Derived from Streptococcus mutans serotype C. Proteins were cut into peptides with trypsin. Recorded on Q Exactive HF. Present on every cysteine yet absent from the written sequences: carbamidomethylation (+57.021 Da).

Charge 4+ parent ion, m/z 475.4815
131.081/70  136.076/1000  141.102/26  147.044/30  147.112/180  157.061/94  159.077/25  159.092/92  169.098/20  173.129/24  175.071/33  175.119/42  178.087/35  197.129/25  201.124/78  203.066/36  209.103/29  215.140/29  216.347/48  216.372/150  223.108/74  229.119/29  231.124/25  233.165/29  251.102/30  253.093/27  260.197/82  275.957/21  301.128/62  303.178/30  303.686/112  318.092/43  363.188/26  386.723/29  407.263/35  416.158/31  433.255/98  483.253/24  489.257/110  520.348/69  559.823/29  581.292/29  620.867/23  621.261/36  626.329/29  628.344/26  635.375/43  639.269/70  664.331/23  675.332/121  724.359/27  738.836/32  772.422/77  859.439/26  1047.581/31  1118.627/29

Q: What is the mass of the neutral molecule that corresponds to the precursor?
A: 1897.897 Da, where the mass equals 4 times (m/z − 1.00728).

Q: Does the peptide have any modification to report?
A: No.

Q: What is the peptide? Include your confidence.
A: YSDDYHAFKHDLFLK (0.99)

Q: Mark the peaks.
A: {"147.112": "y1", "260.197": "y2", "407.263": "y3", "520.348": "y4", "635.375": "y5", "772.422": "y6", "386.723": "y6++", "1047.581": "y8", "1118.627": "y9", "559.823": "y9++", "628.344": "y10++", "251.102": "b2", "223.108": "a2", "175.071": "internal SD-CO", "201.124": "internal DL-CO", "203.066": "internal SD", "209.103": "internal HA", "229.119": "internal DL", "253.093": "internal HD", "301.128": "internal YH", "318.092": "internal SDD", "416.158": "internal DYH", "136.076": "immonium Y"}

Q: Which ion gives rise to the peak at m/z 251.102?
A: That peak, m/z 251.102, is b2: the first 2 residues (YS), charge 1+.

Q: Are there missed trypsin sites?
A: The enzyme failed to cut after K9, giving a count of 1.